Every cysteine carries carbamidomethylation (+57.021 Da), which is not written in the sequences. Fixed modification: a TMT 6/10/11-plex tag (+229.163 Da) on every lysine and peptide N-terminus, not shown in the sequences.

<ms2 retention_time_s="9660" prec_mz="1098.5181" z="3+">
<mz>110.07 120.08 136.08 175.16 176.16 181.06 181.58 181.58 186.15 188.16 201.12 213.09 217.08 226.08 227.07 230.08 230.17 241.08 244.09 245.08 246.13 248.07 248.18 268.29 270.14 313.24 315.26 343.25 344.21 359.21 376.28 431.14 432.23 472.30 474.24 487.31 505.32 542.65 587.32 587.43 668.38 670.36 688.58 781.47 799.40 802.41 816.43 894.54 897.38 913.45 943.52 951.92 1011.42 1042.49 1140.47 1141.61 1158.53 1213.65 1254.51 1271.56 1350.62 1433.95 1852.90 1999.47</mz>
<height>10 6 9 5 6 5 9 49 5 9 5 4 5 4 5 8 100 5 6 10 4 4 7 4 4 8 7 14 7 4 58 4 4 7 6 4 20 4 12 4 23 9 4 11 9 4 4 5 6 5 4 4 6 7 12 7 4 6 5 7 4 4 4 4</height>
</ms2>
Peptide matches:
1. IEDT[Phospho]ENENDEEDILLASCIIYEK	very high, 99%
Calculated mass: 3292.5351 Da
Mass error: -0.8 ppm
Cleavages seen: 13 of 22
Protein match: Uncharacterized protein (PF3D7_1122300, Q8IIE3)
Order not fixed by the main ion series: T4-E5, D9-A16, S17-C18
Annotated peaks: 230.17 tag ion, 376.28 y1, 668.38 y3, 505.32 y2, 343.25 b1, 587.32 b3, 1140.47 b7, 781.47 y4, 799.40 b5-H3PO4, 136.08 imm. Y, 670.36 b4-H3PO4, 1271.56 b9-H3PO4, 1042.49 b7-H3PO4, 1141.61 y7, 315.26 a1, 472.30 b2, 897.38 b5, 1011.42 b6, 474.24 int(SCII), 913.45 b6-H3PO4, 1254.51 b8, 894.54 y5, 487.31 y2-H2O

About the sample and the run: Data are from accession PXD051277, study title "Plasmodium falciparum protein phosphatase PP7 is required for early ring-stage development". organism=Plasmodium falciparum 3D7. Sample details: strain: 3D7 DiCre PP7-HA:loxP; material: schizonts (saponin-lysed parasite pellet); medium: RPMI 1640 with Albumax II in human erythrocytes; extract: SMOAC phosphopeptide enrichment, basic reversed-phase fractionation; tmt channels: vehicle (DMSO) vs rapamycin-induced PP7 disruption, 5 each; fraction: fraction 4. Protease used: trypsin. Fragment spectra were generated by HCD and measured on Orbitrap Eclipse.